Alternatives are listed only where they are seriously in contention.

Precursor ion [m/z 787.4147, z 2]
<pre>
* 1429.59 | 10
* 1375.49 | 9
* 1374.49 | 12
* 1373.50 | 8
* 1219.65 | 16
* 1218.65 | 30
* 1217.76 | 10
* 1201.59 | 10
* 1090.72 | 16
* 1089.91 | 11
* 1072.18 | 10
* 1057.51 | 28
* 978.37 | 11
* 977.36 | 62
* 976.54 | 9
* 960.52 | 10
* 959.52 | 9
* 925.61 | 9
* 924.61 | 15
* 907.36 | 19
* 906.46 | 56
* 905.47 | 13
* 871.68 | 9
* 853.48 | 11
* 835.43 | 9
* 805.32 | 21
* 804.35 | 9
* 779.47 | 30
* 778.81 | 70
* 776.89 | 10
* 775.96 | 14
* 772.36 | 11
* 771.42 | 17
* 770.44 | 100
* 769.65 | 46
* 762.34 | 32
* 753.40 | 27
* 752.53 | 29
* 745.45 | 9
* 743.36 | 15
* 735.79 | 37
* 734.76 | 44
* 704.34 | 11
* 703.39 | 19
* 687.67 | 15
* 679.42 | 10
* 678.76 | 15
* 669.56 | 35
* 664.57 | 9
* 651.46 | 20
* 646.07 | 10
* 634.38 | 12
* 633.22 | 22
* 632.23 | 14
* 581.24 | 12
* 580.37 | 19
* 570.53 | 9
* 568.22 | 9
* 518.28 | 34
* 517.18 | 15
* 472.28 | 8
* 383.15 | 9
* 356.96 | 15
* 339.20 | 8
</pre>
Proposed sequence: TVGVQLATTADNGAQK, probability 99%
Modifications: none | Elemental formula: C65H112N20O25 | Monoisotopic mass: 1572.8107 Da | Precursor error: +2.6 ppm | Matched intensity: 40% | Bonds covered: 8 of 15
Identified fragments: b4-H2O = 339.20 | y5 = 517.18 | a6 = 570.53 | b6-H2O = 580.37 | y6 = 632.23 | b7-H2O = 651.46 | b7 = 669.56 | y14(2+) = 687.67 | y7 = 703.39 | y7 13C = 704.34 | b8-H2O = 752.53 | b8 = 770.44 | b8 13C = 771.42 | p-H2O(2+) = 778.81 | y8 = 804.35 | b9-H2O = 853.48 | b9 = 871.68 | y9 = 905.47 | b10-H2O = 924.61 | b10-H2O 13C = 925.61 | y10-NH3 = 959.52 | y10 = 976.54 | b11 = 1057.51 | y12 = 1217.76

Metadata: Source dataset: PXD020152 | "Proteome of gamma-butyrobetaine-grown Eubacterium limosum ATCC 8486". organism=Eubacterium limosum. The sample: strain: ATCC 8486; genome: CP019962.1; material: cells; treatment: gamma-butyrobetaine as growth substrate; dose: 50 mM; medium: defined anaerobic low salt medium. Proteolysis: trypsin. Spectra from Orbitrap Fusion. Fragment tolerance: 0.5 m/z.